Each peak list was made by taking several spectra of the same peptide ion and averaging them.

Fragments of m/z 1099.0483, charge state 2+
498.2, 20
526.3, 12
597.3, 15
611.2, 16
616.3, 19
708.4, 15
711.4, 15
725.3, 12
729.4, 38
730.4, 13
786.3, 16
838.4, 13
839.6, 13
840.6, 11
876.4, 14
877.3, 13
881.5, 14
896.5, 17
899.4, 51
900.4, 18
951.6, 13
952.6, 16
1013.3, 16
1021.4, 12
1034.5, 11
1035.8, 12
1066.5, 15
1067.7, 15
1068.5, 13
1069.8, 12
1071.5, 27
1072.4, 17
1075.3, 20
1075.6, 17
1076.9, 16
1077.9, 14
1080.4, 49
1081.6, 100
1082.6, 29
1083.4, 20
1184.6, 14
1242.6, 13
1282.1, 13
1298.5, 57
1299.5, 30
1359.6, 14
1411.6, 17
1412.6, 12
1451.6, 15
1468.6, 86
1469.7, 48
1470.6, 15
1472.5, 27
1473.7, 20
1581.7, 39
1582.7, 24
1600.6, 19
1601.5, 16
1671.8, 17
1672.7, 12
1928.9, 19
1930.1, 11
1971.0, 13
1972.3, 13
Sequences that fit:
- HMTFVIGINTNMIQAGLEAH (0.99)
Mods: none
Monoisotopic mass: 2196.0820 Da
Intensity explained: 56%
Source protein: Vitellogenin-1 (VTG1, P87498)
Protein positions: 852-871
Order taken from the database: H1-M2, T3-V5, N11-M12, G16-E18, A19-H20
Peak labels:
y5: 526.3
y6: 597.3
b5: 616.3
b6-H2O: 711.4
y7: 725.3
b6: 729.4
b6 M+1: 730.4
b7: 786.3
y8: 838.4
b8-H2O: 881.5
b8: 899.4
b8 M+1: 900.4
b9: 1013.3
b19++ or y19-H2O++: 1021.4
y10: 1083.4
y11: 1184.6
y12: 1298.5
y12 M+1: 1299.5
b12: 1359.6
y13: 1411.6
y13 M+1: 1412.6
y14-NH3: 1451.6
y14: 1468.6
y14 M+1: 1469.7
b13: 1472.5
b13 M+1: 1473.7
y15: 1581.7
b14: 1600.6
b14 M+1: 1601.5
b15: 1671.8
b15 M+1: 1672.7
y18: 1928.9
y18 M+1: 1930.1
b18: 1971.0

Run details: In terms of species, the sample is from Gallus gallus. Ions fragmented via CID. Fragment masses are of low resolution, good to about 0.5 m/z.